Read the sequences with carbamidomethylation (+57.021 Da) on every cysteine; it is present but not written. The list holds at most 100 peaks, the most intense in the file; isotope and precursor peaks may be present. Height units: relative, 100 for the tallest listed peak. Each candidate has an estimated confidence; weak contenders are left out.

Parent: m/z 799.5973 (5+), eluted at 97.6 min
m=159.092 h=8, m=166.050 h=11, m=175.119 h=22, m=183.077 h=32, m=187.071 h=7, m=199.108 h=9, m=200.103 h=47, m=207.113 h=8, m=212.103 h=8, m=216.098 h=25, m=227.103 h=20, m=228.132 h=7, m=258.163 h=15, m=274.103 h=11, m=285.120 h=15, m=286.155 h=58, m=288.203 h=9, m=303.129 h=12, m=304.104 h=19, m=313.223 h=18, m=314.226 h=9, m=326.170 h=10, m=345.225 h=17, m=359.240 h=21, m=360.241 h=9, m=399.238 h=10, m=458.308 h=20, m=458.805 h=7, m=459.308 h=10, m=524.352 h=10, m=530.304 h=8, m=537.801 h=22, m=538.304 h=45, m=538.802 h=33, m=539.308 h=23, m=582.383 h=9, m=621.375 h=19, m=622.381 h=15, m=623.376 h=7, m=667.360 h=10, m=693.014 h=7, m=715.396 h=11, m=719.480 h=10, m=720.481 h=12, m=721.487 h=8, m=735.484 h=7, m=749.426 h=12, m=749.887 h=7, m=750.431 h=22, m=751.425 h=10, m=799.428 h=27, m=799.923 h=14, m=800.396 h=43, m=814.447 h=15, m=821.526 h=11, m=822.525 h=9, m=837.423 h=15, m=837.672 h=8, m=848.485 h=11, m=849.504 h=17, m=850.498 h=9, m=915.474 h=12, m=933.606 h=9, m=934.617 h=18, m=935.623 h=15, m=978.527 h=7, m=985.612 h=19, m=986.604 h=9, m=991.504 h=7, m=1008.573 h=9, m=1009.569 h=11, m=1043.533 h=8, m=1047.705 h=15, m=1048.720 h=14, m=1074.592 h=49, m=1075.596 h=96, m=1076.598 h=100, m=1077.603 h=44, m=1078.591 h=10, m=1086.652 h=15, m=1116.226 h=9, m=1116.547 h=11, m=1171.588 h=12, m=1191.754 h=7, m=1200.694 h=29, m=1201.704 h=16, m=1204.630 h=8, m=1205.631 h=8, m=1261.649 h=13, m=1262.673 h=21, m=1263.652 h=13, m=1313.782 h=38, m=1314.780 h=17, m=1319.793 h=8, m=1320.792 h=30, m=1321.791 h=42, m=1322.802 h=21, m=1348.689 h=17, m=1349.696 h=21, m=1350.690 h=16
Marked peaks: y1 +R 175.119, y5 530.304, y6 +H 667.360, y8 +TF 915.474, y9 +Q 1043.533, y10 +Q 1171.588, y13++ +DLV 749.887, b2 +AQ 200.103, y18-NH3++ 1116.547, b2-NH3 183.077, Imm-W 159.092
Putative peptide: AQSQSFPNYGLGHGLTSHQWWLDLVQQTFHQAGVR - very likely
Modifications: none | Formula: C181H261N53O51 | Theoretical neutral mass: 3992.9459 Da | Precursor mass error: +1.1 ppm | Intensity explained: 10% | Bonds covered: 8 of 34 | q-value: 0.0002 | Observed mass: 3992.950 Da
Probable co-eluting peptide: KLAPPLVTLLSGEPEVQYVALR [z=3] - y2 288.203, b3 313.223, y3 359.240, y4 458.308, b7 719.480, y6 749.426, b9 933.606, y9 1074.592, b13 1319.793

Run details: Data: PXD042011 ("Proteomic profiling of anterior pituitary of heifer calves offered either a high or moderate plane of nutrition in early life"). The sample material stems from Bos taurus. Conditions of this sample: material: anterior pituitary; time: 21 weeks of age. Peptides were produced with trypsin as the protease. The instrument was Q Exactive HF, and the fragmentation method was HCD.